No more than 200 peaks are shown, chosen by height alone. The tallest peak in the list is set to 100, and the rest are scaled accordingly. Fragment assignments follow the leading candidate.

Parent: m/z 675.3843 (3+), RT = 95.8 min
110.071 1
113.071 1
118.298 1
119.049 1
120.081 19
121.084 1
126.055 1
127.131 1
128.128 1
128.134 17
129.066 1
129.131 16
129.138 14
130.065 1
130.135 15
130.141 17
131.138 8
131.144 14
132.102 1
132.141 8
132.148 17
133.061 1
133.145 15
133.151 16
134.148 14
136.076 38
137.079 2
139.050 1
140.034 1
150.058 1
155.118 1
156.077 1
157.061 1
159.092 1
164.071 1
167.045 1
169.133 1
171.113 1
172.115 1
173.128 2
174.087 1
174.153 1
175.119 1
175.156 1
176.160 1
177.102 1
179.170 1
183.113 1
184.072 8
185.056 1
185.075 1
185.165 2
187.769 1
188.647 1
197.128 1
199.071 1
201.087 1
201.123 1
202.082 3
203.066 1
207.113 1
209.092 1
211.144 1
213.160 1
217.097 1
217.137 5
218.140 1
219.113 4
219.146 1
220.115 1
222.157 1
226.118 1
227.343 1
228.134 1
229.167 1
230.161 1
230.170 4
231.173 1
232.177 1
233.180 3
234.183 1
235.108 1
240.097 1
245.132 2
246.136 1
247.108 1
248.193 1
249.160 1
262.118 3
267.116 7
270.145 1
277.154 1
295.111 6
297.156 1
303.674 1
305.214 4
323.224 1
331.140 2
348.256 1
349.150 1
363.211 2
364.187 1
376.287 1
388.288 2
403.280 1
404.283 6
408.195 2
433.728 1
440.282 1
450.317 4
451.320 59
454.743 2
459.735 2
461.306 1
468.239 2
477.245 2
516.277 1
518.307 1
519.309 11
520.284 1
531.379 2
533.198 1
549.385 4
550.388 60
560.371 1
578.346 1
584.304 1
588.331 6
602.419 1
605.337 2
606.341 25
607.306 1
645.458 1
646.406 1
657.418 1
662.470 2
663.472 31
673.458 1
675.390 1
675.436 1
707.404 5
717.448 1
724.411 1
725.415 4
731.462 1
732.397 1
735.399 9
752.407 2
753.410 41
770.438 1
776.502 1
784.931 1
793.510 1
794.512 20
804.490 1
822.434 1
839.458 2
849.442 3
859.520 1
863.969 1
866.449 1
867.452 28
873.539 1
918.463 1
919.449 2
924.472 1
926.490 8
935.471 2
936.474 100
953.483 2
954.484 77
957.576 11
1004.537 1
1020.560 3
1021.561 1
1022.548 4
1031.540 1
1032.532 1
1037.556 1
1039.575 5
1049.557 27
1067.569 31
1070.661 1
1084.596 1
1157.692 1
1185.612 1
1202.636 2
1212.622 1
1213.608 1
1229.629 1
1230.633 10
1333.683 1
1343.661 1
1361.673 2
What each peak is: 120.08 imm(F), 121.08 imm(F) isotope, 127.13 reporter, 128.13 reporter, 128.13 reporter, 129.13 reporter, 129.14 reporter, 130.14 reporter, 130.14 reporter, 131.14 reporter, 131.14 reporter, 132.14 reporter, 132.15 reporter, 133.15 reporter, 133.15 reporter, 134.15 reporter, 136.08 imm(Y), 137.08 imm(Y) isotope, 173.13 int. SL-CO, 174.09 int. NS-CO, 183.11 int. SL-H2O, 184.07 int. NS-H2O, 185.06 int. DS-H2O, 185.08 int. NS-H2O isotope, 185.17 int. LV-CO, 201.12 int. SL, 202.08 int. NS, 203.07 int. DS, 207.11 int. SF-CO, 213.16 int. LV, 217.10 int. SF-H2O, 217.14 int. ML-CO, 218.14 int. ML-CO isotope, 235.11 int. SF, 245.13 int. ML, 246.14 int. ML isotope, 249.16 int. LY-CO, 262.12 int. FN, 267.12 int. YM-CO, 277.15 int. LY, 295.11 int. YM, 305.21 cleaved tag, 331.14 int. SFN-H2O, 349.15 int. SFN, 364.19 int. SLY, 376.29 a1, 404.28 b1, 408.20 int. LYM, 451.32 y1, 519.31 b2, 550.39 y2, 578.35 a3, 588.33 b3-H2O, 606.34 b3, 645.46 y3-H2O, 663.47 y3, 725.42 a4, 735.40 b4-H2O, 753.41 b4, 776.50 y4-H2O, 794.51 y4, 839.46 a5, 849.44 b5-H2O, 867.45 b5, 926.49 a6, 936.47 b6-H2O, 954.48 b6, 957.58 y5, 1039.58 a7, 1049.56 b7-H2O, 1067.57 b7, 1070.66 y6, 1157.69 y7, 1202.64 a8, 1212.62 b8-H2O, 1213.61 b8-NH3, 1230.63 b8, 1333.68 a9, 1343.66 b9-H2O, 1361.67 b9
Putative IDs:
#1 (tmtpro)-VDSFNSLYMLVK(tmtpro) (confidence 99%)
Mods: a TMTpro tag on the N-terminus and a TMTpro tag on K12
Molecular formula: C81[13C]14H152N16[15N]4O25S
Theoretical neutral mass: 2023.1309 Da
Precursor error: +0.1 ppm
Cleavages seen: 11 of 11
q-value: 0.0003

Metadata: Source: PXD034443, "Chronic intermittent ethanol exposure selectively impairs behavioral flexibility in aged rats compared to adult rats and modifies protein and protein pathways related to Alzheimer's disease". Material from Rattus norvegicus was analysed. Protein cleavage by trypsin. Spectra from Q Exactive HF.